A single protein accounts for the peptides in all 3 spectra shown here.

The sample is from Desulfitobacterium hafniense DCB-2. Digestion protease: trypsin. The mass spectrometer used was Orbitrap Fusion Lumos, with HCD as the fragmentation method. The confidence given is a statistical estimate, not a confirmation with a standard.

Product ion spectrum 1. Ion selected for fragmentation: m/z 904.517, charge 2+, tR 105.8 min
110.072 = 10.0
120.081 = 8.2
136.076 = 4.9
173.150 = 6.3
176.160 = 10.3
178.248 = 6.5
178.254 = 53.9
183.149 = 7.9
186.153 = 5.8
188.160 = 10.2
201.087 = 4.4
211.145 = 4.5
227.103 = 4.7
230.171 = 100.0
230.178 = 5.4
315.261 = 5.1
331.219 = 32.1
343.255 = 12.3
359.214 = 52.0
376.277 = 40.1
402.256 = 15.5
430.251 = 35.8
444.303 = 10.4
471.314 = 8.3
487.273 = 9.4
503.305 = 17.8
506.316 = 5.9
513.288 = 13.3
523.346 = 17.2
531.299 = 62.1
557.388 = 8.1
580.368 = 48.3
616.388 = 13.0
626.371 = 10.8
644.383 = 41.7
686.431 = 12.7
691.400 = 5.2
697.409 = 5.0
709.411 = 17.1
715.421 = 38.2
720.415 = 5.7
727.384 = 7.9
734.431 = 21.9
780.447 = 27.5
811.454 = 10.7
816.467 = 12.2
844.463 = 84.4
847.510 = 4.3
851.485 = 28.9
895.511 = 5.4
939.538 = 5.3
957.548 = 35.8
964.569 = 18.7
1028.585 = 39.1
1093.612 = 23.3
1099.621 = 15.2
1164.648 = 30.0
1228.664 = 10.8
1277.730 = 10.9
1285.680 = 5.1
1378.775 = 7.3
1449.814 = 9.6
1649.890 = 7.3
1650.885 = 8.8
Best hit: [TMT6plex]-EATIAELAAQ[Deamidated]GFK[TMT6plex]
ID confidence: very strong, 99%
Runners-up: nothing close
Peak assignments:
120.081: imm. F
201.087: int(AE)
230.171: whole tag
331.219: a1
359.214: b1
376.277: y1
402.256: a2
430.251: b2
503.305: a3
506.316: y2-NH3
513.288: b3-H2O
523.346: y2
531.299: b3
580.368: y3
616.388: a4
626.371: b4-H2O
644.383: b4
691.400: y4-H2O
697.409: b5-H2O
709.411: y4
715.421: b5
780.447: y5
816.467: a6
844.463: b6
851.485: y6
895.511: p-H2O 2+
939.538: b7-H2O
957.548: b7
964.569: y7
1028.585: b8
1093.612: y8
1099.621: b9
1164.648: y9
1228.664: b10
1277.730: y10
1285.680: b11
1378.775: y11
1449.814: y12

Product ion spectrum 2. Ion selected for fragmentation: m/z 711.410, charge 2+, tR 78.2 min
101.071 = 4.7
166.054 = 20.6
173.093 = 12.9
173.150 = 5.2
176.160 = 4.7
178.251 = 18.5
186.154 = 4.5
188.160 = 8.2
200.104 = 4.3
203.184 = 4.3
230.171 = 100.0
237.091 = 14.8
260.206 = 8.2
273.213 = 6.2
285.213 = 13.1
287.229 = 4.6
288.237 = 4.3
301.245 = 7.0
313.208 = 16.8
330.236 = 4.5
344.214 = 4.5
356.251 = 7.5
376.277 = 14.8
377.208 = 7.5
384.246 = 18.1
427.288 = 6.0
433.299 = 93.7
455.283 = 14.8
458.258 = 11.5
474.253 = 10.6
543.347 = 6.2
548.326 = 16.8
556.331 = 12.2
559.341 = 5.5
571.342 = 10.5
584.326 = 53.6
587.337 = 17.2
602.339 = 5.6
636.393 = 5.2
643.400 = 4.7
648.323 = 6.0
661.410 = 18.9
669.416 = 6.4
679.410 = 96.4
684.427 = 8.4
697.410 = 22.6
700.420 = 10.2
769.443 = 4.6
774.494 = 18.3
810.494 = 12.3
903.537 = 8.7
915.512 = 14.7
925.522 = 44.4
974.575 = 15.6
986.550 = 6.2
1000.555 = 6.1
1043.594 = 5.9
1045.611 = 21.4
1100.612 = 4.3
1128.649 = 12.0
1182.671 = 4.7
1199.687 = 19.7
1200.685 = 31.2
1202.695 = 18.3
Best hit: [TMT6plex]-M[Oxidation]AAEILN[Deamidated]GK[TMT6plex]
ID confidence: very strong, 99%
Runners-up: nothing close
Peak assignments:
230.171: whole tag
376.277: y1
377.208: b1
384.246: b2-CH4SO
433.299: y2
455.283: b3-CH4SO
548.326: y3
584.326: b4-CH4SO
643.400: y4-H2O
648.323: b4
661.410: y4
679.410: p-CH4SO 2+
697.410: b5-CH4SO
774.494: y5
810.494: b6-CH4SO
903.537: y6
925.522: b7-CH4SO
974.575: y7
1045.611: y8

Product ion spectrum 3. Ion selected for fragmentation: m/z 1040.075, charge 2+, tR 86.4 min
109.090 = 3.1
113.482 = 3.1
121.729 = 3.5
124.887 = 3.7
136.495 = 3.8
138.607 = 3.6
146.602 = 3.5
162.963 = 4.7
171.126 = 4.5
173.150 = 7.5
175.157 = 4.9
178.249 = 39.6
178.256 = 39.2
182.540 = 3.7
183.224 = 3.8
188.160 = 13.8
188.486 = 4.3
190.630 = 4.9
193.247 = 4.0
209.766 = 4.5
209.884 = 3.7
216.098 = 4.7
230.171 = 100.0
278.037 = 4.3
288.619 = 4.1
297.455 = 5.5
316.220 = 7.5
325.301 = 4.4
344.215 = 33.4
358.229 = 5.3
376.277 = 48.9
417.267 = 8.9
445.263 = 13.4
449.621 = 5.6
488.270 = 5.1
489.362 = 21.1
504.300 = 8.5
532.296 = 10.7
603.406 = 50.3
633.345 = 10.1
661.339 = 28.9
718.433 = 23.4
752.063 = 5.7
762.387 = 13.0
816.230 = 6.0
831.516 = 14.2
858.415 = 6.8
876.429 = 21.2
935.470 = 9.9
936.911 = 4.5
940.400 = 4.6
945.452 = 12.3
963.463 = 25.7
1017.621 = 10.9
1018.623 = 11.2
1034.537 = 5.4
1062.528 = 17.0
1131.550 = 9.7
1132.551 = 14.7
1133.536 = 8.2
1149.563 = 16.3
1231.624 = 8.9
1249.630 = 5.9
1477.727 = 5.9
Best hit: [TMT6plex]-NTSETNSVSVIDNLK[TMT6plex]
ID confidence: very strong, 99%
Runners-up: nothing close
Peak assignments:
216.098: int(TN)
230.171: whole tag
316.220: a1
344.215: b1
376.277: y1
417.267: a2
445.263: b2
489.362: y2
504.300: a3
532.296: b3
603.406: y3
633.345: a4
661.339: b4
718.433: y4
762.387: b5
831.516: y5
858.415: b6-H2O
876.429: b6
935.470: a7
945.452: b7-H2O
963.463: b7
1017.621: y7
1018.623: y7 M+1
1034.537: a8
1062.528: b8
1131.550: b9-H2O
1149.563: b9

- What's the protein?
  ABC transporter substrate-binding protein (Dhaf_4553, B8FWQ6).

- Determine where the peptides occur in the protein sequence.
  EATIAELAAQGFK (52-64), NTSETNSVSVIDNLK (173-187), MAAEILNGK (278-286).

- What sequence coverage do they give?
  Coverage 11% (37/329 residues).